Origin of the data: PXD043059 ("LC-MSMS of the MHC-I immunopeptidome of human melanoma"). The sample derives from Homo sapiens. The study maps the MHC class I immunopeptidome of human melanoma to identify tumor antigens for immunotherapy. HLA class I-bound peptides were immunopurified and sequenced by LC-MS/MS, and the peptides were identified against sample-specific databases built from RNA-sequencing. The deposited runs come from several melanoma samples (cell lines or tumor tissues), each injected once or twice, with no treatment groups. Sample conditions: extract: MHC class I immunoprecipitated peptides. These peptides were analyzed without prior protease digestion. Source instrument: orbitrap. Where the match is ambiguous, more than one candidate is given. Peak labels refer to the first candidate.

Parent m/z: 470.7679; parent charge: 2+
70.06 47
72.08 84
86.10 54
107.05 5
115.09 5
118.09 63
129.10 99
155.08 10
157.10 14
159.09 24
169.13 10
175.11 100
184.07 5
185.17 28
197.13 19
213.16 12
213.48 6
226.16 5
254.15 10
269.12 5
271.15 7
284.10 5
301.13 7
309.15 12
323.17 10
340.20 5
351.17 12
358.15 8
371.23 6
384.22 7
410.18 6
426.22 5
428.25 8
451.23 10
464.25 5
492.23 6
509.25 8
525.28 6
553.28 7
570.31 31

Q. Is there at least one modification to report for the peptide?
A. No modifications to list.

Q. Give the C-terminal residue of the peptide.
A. Residue: valine (V).

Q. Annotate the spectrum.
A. 175.11 -> y2, 72.08 -> Imm-V, 118.09 -> y1, 86.10 -> Imm-L/I, 70.06 -> Imm-P, 570.31 -> b5, 185.17 -> a2, 159.09 -> Imm-W, 197.13 -> internal PV, 157.10 -> y2-H2O, 213.16 -> b2, 169.13 -> internal PV-CO, 254.15 -> internal GPV, 155.08 -> internal GP, 428.25 -> y5, 358.15 -> internal WNG, 553.28 -> b5-NH3, 301.13 -> internal WN, 371.23 -> y4, 269.12 -> internal NGP

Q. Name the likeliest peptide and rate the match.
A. IVWNGPVGV
Assignment confidence: 0.98